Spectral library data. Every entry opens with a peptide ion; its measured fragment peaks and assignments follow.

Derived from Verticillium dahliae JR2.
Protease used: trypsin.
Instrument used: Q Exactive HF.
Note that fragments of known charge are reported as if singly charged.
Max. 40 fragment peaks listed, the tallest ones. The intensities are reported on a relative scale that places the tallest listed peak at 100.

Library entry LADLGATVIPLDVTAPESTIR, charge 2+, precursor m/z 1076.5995
242.15 2 "LGA internal";
300.16 11 "b3";
311.17 3;
325.19 2;
329.18 3 "GATV internal";
357.18 4 "ADLG internal";
385.24 3 "ATVI internal";
424.26 6;
428.21 4;
440.21 2;
442.27 5 "a5";
470.26 2 "b5";
476.28 4 "y4";
511.25 3;
513.31 2;
537.34 3;
539.28 4;
541.30 4 "b6";
595.34 3;
610.32 5;
624.33 8 "b7-H2O";
628.33 2;
642.35 5 "b7";
652.37 7;
696.40 2;
702.38 12 "y6";
705.39 2;
723.40 15 "b8-H2O";
741.41 8 "b8";
773.42 4 "y7";
836.49 4 "b9-H2O";
874.46 5 "y8";
973.53 12 "y9";
1088.55 2 "y10";
1280.68 3 "y12-H2O";
1298.69 100 "y12";
1411.78 30 "y13";
1510.84 11 "y14";
1611.89 10 "y15";
1739.96 2 "y17"
Probability correct: 0.99